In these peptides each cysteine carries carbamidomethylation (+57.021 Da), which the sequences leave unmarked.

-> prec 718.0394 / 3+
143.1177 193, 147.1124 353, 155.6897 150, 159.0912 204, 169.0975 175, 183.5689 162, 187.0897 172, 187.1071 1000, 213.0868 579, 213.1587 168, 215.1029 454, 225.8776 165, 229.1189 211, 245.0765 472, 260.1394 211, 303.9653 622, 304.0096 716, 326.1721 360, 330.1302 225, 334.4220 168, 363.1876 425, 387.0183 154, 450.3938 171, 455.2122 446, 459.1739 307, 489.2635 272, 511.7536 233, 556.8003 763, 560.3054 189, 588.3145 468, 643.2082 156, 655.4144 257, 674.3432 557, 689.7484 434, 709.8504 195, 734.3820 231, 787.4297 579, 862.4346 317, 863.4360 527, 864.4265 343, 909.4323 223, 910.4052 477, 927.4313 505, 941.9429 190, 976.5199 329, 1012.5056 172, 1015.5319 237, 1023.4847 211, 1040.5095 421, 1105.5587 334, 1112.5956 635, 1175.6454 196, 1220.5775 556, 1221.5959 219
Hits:
#1 QYQAHGLEIPDILNADNLK: highly likely, 90%
Modifications: none
Theoretical neutral mass: 2151.0960 Da
Mass error: +0.2 ppm
Explained intensity: 35%
Stretches of unproven order: Q1-E8, D11-I12, D16-L18
Assignments: 556.8003: y10²⁺; 1112.5956: y10; 787.4297: y7; 674.3432: y6; 927.4313: b8; 910.4052: b8-NH3; 455.2122: b8-H2O²⁺; 1040.5095: b9; 326.1721: int IPD; 147.1124: y1; 489.2635: y4; 1015.5319: y9; 511.7536: b9-H2O²⁺; 909.4323: b8-H2O; 1023.4847: b9-NH3; 560.3054: y5
Likely interfering peptide: DVDEIEAWISEK, charge 2, m/z 717.35; its peaks: 215.1029: b2; 330.1302: b3; 363.1876: y3; 459.1739: b4; 862.4346: y7

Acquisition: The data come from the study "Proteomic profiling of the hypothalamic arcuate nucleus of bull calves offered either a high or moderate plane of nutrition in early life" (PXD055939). organism=Bos taurus. Experimental condition: material: hypothalamic arcuate nucleus. The sample was digested using trypsin. Tandem mass spectra were obtained on Q Exactive HF by means of HCD fragmentation.